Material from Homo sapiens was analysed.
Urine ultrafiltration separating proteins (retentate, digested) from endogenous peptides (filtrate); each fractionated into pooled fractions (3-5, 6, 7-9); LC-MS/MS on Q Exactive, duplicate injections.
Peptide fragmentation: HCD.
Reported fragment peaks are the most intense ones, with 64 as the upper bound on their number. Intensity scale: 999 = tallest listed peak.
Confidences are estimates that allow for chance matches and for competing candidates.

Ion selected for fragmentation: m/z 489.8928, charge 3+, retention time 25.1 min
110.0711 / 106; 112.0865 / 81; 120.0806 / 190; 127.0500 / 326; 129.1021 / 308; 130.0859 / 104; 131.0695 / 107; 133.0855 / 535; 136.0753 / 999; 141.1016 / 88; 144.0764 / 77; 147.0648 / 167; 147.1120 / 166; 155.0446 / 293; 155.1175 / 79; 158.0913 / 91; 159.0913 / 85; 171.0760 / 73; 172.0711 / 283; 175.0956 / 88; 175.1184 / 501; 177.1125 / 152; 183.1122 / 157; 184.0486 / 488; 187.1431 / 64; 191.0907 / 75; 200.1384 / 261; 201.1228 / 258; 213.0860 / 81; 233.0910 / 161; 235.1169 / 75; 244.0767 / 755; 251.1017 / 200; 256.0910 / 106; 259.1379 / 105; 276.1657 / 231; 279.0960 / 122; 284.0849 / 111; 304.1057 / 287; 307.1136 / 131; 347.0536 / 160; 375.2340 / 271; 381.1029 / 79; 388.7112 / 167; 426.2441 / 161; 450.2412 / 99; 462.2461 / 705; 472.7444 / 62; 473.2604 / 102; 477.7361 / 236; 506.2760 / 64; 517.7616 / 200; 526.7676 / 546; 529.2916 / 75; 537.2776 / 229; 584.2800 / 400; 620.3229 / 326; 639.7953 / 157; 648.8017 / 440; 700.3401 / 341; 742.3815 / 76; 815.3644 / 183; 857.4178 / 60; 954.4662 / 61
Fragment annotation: y1 at 175.1184, y2 at 276.1657, y3 at 375.2340, y4 at 506.2760, y6++ at 388.7112, y7++ at 462.2461, y8++ at 526.7676, y9++ at 584.2800, y10++ at 648.8017, b2 at 172.0711, y1-NH3 at 158.0913, y2-NH3 at 259.1379, y8-H2O++ at 517.7616, y10-H2O++ at 639.7953, b2-NH3 at 155.0446, b3-NH3 at 284.0849, a2 at 144.0764, Imm-R-NH3 at 112.0865, Imm-F at 120.0806
Putative peptide: GNEDEFRNMVTR [confident, 99%]
Chemical formula: C59H94N20O22S | Calculated mass: 1466.6572 Da | Bond coverage: 9 of 11